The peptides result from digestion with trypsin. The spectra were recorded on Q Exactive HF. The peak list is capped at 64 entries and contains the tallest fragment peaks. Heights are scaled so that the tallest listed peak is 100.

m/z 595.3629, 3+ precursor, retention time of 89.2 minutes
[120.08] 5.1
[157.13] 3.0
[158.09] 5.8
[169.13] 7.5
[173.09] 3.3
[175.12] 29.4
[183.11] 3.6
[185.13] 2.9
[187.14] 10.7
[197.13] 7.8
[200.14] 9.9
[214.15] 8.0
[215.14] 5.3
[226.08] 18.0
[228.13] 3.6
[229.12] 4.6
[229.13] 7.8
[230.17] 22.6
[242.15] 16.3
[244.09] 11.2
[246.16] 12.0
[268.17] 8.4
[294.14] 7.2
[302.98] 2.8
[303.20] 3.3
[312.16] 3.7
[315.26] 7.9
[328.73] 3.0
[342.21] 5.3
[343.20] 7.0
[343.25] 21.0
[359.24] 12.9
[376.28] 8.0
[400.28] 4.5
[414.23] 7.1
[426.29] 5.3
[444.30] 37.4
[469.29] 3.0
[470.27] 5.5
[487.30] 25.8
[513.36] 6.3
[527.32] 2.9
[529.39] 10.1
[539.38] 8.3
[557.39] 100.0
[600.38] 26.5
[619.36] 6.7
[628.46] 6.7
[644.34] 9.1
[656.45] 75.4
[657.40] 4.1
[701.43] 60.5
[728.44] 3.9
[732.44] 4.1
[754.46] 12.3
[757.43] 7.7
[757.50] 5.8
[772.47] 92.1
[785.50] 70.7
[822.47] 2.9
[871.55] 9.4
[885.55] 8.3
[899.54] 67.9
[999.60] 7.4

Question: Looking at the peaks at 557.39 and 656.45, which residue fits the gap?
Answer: The step is 99.06; valine (V) has residue mass 99.07 and matches it.

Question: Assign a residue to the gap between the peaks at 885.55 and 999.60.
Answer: The observed gap, 114.05, agrees with the residue mass of asparagine (N), 114.04.

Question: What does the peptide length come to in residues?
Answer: A total of 14 residues.

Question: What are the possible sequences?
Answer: [+229.1629]-ITLVENIATLQIAR [very high, 99%]

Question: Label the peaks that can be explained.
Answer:
175.12,y1
246.16,y2
359.24,y3
487.30,y4
600.38,y5
701.43,y6
772.47,y7
885.55,y8
999.60,y9
343.25,b1
444.30,b2
557.39,b3
656.45,b4
785.50,b5
899.54,b6
158.09,y1-NH3
229.13,y2-NH3
342.21,y3-NH3
469.29,y4-H2O
470.27,y4-NH3
754.46,y7-H2O
426.29,b2-H2O
539.38,b3-H2O
315.26,a1
529.39,a3
628.46,a4
757.50,a5
871.55,a6
157.13,IA-CO internal
173.09,AT internal
185.13,IA internal
187.14,TL-CO internal
197.13,TL-H2O internal
200.14,NI-CO internal
214.15,LQ-CO internal
215.14,TL internal
226.08,EN-H2O internal
228.13,NI internal
229.12,VE internal
242.15,LQ internal
244.09,EN internal
343.20,TLQ internal
414.23,ATLQ internal
230.17,whole tag

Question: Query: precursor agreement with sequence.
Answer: From the calculated m/z, 595.3663, an error of -5.7 ppm follows.

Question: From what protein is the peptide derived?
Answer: Titin (TTN, A0A5F5PKC5), residues 5518 to 5531.

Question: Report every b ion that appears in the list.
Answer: b1, b2, b3, b4, b5 and b6.